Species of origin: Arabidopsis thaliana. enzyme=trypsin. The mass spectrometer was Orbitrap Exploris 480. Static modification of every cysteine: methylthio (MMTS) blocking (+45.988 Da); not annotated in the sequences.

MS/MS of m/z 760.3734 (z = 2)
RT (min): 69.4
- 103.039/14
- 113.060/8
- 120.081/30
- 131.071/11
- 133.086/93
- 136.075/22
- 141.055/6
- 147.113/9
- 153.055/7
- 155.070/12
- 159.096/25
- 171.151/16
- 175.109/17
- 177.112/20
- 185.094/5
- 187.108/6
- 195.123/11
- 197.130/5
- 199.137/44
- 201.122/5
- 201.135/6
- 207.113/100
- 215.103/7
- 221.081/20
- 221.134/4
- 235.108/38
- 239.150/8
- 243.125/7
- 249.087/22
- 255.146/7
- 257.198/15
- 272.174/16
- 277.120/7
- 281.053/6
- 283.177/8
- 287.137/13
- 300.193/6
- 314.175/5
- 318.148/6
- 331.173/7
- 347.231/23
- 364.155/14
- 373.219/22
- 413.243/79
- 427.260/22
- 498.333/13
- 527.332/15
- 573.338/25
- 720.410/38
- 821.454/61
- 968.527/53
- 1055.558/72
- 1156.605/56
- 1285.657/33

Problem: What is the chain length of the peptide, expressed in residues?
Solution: 13 residues in total.

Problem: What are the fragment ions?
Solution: 272.174 y2 +PR, 373.219 y3 +T, 573.338 y5 +SI, 720.410 y6 +F, 821.454 y7 +T, 968.527 y8 +F, 1055.558 y9 +S, 1156.605 y10 +T, 1285.657 y11 +E, 235.108 b2 +SF, 364.155 b3 +E, 255.146 y2-NH3, 207.113 a2, 277.120 internal-FE, 120.081 imm(F)

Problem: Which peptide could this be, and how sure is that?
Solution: SFETSFTFSITPR (firm)

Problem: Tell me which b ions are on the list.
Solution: b2 and b3.